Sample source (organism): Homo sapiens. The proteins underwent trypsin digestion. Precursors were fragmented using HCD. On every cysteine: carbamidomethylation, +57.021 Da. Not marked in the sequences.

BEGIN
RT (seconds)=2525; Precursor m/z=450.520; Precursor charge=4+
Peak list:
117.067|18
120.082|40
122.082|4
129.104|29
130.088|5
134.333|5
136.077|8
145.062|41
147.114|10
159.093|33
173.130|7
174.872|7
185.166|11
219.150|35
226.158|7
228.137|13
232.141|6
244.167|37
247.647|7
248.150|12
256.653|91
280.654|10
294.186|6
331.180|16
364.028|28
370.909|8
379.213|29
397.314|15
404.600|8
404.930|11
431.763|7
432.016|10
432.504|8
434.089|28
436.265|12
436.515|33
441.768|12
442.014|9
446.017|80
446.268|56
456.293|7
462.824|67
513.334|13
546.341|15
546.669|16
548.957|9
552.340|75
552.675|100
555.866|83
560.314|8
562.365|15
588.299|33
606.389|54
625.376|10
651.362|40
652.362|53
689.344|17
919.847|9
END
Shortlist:
  GSVRGMTWLRVIAKPK (confidence 0.90)
Mods: none
Chemical formula: C81H139N25O19S
Bonds covered: 7 of 15
From protein: Nectin-2 (NECTIN2, Q92692)
Protein positions: 148-163
Taxon: Homo sapiens
Assignments: 117.07 = a2+, 129.10 = y1-H2O+, 130.09 = y1-NH3+, 145.06 = b2+, 147.11 = y1+, 159.09 = immonium W, 226.16 = y2-H2O+, 244.17 = y2+, 370.91 = y9+++, 404.60 = y10+++, 436.27 = y15++++, 446.02 = precursor-H2O++++, 446.27 = precursor-NH3++++, 462.82 = y8++, 552.34 = y14+++, 552.68 = y14+++ 13C, 555.87 = y9++, 588.30 = b6+, 606.39 = y10++, 689.34 = b7+